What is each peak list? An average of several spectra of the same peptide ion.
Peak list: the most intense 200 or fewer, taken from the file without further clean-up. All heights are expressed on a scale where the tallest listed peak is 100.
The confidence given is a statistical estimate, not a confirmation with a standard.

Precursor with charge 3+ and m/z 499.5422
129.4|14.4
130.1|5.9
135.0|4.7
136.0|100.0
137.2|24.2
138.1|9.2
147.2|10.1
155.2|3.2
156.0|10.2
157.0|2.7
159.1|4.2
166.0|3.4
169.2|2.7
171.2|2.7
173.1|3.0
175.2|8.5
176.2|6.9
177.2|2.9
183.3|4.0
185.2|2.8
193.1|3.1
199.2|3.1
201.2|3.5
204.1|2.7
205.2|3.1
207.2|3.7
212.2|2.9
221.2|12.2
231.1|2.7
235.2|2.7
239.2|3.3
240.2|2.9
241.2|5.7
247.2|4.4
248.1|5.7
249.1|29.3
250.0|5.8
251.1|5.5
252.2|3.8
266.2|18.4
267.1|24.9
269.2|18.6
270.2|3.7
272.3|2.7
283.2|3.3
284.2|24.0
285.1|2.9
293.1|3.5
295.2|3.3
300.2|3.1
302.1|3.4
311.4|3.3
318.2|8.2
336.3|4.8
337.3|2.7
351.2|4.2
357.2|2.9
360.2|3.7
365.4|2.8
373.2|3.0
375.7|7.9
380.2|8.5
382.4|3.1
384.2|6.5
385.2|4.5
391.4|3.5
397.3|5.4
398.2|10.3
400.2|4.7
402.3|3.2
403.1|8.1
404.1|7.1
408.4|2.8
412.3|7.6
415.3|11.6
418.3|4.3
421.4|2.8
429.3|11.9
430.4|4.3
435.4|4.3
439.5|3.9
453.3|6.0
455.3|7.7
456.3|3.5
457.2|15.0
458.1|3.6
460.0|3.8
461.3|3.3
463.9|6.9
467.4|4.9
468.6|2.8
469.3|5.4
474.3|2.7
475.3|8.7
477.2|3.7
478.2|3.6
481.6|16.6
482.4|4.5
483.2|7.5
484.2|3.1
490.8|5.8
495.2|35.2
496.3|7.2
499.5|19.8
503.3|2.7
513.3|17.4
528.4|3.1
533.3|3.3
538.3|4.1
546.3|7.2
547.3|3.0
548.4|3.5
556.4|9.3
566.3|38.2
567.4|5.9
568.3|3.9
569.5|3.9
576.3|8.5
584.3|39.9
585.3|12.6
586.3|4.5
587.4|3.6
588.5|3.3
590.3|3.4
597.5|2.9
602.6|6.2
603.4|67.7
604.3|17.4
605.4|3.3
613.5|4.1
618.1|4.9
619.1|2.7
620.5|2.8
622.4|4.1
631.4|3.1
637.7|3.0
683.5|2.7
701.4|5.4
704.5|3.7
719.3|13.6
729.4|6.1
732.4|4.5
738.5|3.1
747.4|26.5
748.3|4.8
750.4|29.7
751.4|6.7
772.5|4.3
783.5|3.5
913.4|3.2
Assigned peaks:
147.2 y1
284.2 y2
415.3 y3
546.3 y4
603.4 y5
750.4 y6
457.2 y7^2
267.1 b2
398.2 b3
513.3 b4
584.3 b5
747.4 b6
266.2 y2-H2O
249.1 b2-H2O
380.2 b3-H2O
495.2 b4-H2O
566.3 b5-H2O
136.0 immonium Y
496.3 b4-H2O+i
547.3 y4+i
567.4 b5-H2O+i
604.3 y5+i
748.3 b6+i
751.4 y6+i
First choice: EHMDAYFGMMHK [confident, 99%]
Formula: C65H93N17O18S3
Theoretical neutral mass: 1495.6047 Da
Intensity explained: 46%
Order not shown by the fragments: E1-H2

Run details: Sampled organism(s): Zea mays. How were the ions fragmented? By HCD. MS2 resolution: low (0.5 m/z tolerance).